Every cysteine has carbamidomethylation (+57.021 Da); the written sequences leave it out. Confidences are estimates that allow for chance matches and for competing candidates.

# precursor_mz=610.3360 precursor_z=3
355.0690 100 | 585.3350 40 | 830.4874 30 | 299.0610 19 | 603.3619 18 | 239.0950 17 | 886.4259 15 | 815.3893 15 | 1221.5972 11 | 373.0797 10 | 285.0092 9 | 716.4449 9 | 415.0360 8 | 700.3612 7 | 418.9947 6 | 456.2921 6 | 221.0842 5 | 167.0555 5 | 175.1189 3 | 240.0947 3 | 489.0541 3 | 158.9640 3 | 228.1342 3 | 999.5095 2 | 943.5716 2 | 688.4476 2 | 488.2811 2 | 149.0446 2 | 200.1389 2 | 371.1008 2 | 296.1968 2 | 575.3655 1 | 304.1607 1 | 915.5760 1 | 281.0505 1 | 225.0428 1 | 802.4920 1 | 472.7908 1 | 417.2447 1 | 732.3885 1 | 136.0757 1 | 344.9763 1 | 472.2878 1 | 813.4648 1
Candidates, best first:
  RSVLFLNLADDPAIER, 99%
Modified residues: none; Elemental formula: C81H133N23O25; Monoisotopic mass: 1827.9843 Da; Share of listed intensity explained: 44%; Backbone bonds with an ion: 12 of 15; Protein's organism: Nitrososphaera viennensis; Residues the ladder does not order: R1-L4
Fragment ions: 175.1189 -> y1, 304.1607 -> y2, 417.2447 -> y3, 488.2811 -> y4, 585.3350 -> y5, 700.3612 -> y6, 815.3893 -> y7, 886.4259 -> y8, 999.5095 -> y9, 456.2921 -> b4, 603.3619 -> b5, 716.4449 -> b6, 830.4874 -> b7, 943.5716 -> b8, 472.2878 -> b8 2+, 813.4648 -> b7-NH3, 575.3655 -> a5, 688.4476 -> a6, 802.4920 -> a7, 915.5760 -> a8, 200.1389 -> internal LN-CO, 228.1342 -> internal LN, 472.7908 -> b8 2+ isotope

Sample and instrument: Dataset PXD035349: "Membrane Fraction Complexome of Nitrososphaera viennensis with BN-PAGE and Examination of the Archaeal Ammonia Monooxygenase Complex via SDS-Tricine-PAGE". Source organism: Nitrososphaera viennensis EN76. Membrane fractions were isolated by ultracentrifugation, solubilised with DDM and separated by 3-12% BN-PAGE or 15% SDS-Tricine-PAGE. Gel bands were reduced, alkylated and digested with trypsin, chymotrypsin or GluC, then desalted on C18 StageTips. Analysis by nanoLC-MS/MS on a Q Exactive HF-X with HCD. The sample: strain: EN76; material: membrane fraction; medium: freshwater medium with ammonium chloride and pyruvate; setting: continuous bioreactor culture; extract: n-dodecyl-beta-D-maltoside solubilised membrane proteins, gel bands. Protease used: trypsin. Multiply charged fragments may be listed at their singly charged m/z, since the data were charge-deconvoluted.